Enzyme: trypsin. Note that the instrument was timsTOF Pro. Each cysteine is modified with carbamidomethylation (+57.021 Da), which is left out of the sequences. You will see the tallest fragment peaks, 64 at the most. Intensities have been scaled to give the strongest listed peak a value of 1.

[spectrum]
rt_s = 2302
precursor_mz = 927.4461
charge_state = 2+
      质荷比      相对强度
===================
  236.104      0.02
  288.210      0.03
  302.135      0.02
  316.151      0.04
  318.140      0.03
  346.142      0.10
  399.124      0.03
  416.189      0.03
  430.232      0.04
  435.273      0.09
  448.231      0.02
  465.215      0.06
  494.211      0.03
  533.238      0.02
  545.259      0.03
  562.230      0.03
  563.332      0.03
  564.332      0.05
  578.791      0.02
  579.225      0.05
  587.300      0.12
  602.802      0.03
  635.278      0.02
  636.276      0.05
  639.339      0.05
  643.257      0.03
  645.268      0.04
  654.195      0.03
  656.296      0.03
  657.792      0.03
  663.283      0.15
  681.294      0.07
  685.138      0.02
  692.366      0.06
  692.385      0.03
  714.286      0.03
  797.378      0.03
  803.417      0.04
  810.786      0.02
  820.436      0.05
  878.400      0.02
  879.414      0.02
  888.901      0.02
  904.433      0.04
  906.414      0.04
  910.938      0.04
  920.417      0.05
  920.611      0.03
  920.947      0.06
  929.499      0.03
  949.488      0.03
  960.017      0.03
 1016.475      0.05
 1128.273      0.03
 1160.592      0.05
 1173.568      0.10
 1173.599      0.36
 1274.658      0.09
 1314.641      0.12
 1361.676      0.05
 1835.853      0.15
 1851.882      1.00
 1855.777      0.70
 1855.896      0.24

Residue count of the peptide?
15 residues.

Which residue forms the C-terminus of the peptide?
Arginine, R.

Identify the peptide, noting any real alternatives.
VMDFSTPQQQEQFLR (confidence 0.99)

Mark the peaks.
* 435.273 = y3
* 563.332 = y4
* 692.366 = y5
* 820.436 = y6
* 1173.599 = y9
* 587.300 = y9++
* 1274.658 = y10
* 1361.676 = y11
* 346.142 = b3
* 681.294 = b6
* 906.414 = b8
* 803.417 = y6-NH3
* 578.791 = y9-NH3++
* 562.230 = b5-H2O
* 663.283 = b6-H2O
* 533.238 = internal QEQF

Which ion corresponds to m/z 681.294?
You are looking at b6 at m/z 681.294, which corresponds to the first 6 residues (VMDFST), charge 1+.

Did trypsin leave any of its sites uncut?
Zero missed sites.

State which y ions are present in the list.
y3, y4, y5, y6, y9, y10 and y11.

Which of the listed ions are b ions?
b3, b6 and b8.